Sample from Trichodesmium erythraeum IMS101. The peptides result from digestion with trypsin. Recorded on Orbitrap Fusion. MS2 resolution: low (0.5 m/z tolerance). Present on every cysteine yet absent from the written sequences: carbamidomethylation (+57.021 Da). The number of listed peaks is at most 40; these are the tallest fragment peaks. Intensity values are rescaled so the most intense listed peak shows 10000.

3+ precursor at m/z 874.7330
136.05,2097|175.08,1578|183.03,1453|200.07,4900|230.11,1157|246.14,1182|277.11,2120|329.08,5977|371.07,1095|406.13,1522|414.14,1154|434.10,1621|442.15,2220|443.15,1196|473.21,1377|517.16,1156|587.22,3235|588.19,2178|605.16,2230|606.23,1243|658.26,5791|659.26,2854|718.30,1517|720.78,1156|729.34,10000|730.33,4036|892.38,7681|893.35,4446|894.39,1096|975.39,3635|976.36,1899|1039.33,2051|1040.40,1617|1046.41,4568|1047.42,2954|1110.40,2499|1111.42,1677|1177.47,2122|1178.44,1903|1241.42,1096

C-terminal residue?
Arginine, symbol R.

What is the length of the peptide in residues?
23 residues in total.

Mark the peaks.
175.08 y1 +R
246.14 y2 +A
473.21 y4 +NI
587.22 y5 +N
658.26 y6 +A
729.34 y7 +A
892.38 y8 +Y
1039.33 y9 +M(+15.99)
1110.40 y10 +A
1241.42 y11 +M
200.07 b2 +AQ
329.08 b3 +E
442.15 b4 +I
605.16 b5 +Y
718.30 b6 +I
183.03 b2-17
1046.41 b9-18
414.14 a4
136.05 immonium Y
659.26 y6 iso1
730.33 y7 iso1
893.35 y8 iso1
1040.40 y9 iso1
1111.42 y10 iso1

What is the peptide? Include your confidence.
AQEIYIVCSGEMMAM(+15.99)YAANNIAR
Probability: 98%

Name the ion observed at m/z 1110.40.
m/z 1110.40 is labelled y10, which refers to the last 10 residues (AMYAANNIAR), charge 1+.

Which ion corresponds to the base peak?
m/z: 729.34 | Ion: y7 | Description: the last 7 residues (AANNIAR), charge 1+

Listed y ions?
y1, y2, y4, y5, y6, y7, y8, y9, y10 and y11.